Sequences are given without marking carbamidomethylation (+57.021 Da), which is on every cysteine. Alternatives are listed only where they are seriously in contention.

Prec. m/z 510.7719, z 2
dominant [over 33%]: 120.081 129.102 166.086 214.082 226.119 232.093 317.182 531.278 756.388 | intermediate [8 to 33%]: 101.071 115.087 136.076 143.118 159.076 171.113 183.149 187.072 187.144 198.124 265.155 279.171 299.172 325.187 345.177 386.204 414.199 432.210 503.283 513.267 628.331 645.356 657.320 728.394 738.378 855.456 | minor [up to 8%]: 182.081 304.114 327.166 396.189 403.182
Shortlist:
#1 KSTDVPQVF 99%
Modifications: none | Formula: C46H73N11O15 | Error: +0.5 ppm | Share of listed intensity explained: 59% | Bonds covered: 6 of 8 | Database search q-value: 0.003 | Source protein: Probable glycylpeptide N-tetradecanoyltransferase (nmt-1, P46548) | Position in protein: 295-303 | Species: Caenorhabditis elegans | Neutral mass: 1019.529 Da
Ion assignments: 166.086 y1+ | 265.155 y2+ | 317.182 b3+ | 432.210 b4+ | 531.278 b5+ | 628.331 b6+ | 756.388 b7+ | 855.456 b8+ | 198.124 b2-H2O+ | 299.172 b3-H2O+ | 414.199 b4-H2O+ | 513.267 b5-H2O+ | 738.378 b7-H2O+ | 503.283 a5+ | 728.394 a7+ | 226.119 internal PQ | 304.114 internal STD | 325.187 internal VPQ | 403.182 internal STDV | 101.071 imm Q | 120.081 imm F

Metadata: organism=Caenorhabditis elegans. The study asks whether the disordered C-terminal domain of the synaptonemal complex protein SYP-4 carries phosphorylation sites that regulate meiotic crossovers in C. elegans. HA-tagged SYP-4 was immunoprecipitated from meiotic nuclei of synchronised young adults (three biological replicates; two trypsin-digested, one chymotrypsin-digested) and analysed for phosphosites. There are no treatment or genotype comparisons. Digestion protease: chymotrypsin.